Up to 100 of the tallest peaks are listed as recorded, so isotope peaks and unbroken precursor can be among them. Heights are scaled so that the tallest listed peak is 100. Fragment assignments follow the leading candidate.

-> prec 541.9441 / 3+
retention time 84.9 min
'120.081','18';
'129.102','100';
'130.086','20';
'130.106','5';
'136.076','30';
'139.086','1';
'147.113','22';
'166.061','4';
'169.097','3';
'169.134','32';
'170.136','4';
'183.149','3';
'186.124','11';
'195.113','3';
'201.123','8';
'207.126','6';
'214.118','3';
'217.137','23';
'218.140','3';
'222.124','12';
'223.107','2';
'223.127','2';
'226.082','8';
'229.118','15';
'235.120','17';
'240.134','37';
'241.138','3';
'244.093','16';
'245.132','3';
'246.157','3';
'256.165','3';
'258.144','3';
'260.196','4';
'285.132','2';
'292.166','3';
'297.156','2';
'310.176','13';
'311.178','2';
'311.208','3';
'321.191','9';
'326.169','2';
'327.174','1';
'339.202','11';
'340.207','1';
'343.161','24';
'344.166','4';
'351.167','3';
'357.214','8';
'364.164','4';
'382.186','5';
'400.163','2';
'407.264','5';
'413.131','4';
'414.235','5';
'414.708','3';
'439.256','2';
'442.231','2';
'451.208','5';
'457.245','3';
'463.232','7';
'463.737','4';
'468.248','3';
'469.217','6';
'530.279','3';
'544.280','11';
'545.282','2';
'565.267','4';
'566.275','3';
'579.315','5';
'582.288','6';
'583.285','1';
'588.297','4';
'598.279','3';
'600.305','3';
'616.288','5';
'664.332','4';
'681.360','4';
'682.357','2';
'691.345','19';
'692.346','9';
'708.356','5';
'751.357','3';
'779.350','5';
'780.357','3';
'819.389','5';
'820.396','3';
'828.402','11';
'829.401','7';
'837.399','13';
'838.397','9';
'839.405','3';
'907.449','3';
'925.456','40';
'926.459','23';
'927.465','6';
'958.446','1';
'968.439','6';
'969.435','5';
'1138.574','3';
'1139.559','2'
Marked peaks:
- 147.113: y1+
- 310.176: y2+
- 457.245: y3+
- 544.280: y4+
- 691.345: y5+
- 828.402: y6+
- 414.708: y6++
- 925.456: y7+
- 463.232: y7++
- 1138.574: y9+
- 258.144: b2+
- 357.214: b3+
- 600.305: b5+
- 129.102: y1-H2O+
- 130.086: y1-NH3+
- 292.166: y2-H2O+
- 907.449: y7-H2O+
- 240.134: b2-H2O+
- 339.202: b3-H2O+
- 468.248: b4-H2O+
- 235.120: b4-NH3++
- 582.288: b5-H2O+
- 681.360: b6-H2O+
- 186.124: NV-CO internal
- 201.123: VE-CO internal
- 214.118: NV internal
- 226.082: EN-H2O internal
- 229.118: VE internal
- 244.093: EN internal
- 285.132: HF internal
- 343.161: VEN internal
- 382.186: PHF internal
- 442.231: VENV internal
- 469.217: PHFS internal
- 616.288: PHFSF internal
- 779.350: PHFSFY internal
- 120.081: F immonium
- 136.076: Y immonium
- 130.106: y1-H2O+ isotope
- 241.138: b2-H2O+ isotope
- 311.178: y2+ isotope
- 340.207: b3-H2O+ isotope
- 344.166: VEN internal isotope
- 463.737: y7++ isotope
- 545.282: y4+ isotope
- 682.357: b6-H2O+ isotope
- 692.346: y5+ isotope
- 780.357: PHFSFY internal isotope
- 829.401: y6+ isotope
- 926.459: y7+ isotope
- 927.465: y7+ 2nd isotope
Likeliest peptide: EKVENVPHFSFYK
Posterior probability: 99%
Chemical formula: C77H110N18O21
Monoisotopic mass: 1622.8093 Da
Precursor error: +0.7 ppm
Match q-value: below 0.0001

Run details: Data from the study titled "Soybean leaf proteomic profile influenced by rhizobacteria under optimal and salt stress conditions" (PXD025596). Species sampled: Glycine max. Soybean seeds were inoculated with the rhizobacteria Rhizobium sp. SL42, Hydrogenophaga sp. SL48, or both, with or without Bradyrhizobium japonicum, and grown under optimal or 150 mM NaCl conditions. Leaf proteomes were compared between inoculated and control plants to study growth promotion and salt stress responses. For digestion, trypsin was used. Instrument used: Q Exactive HF.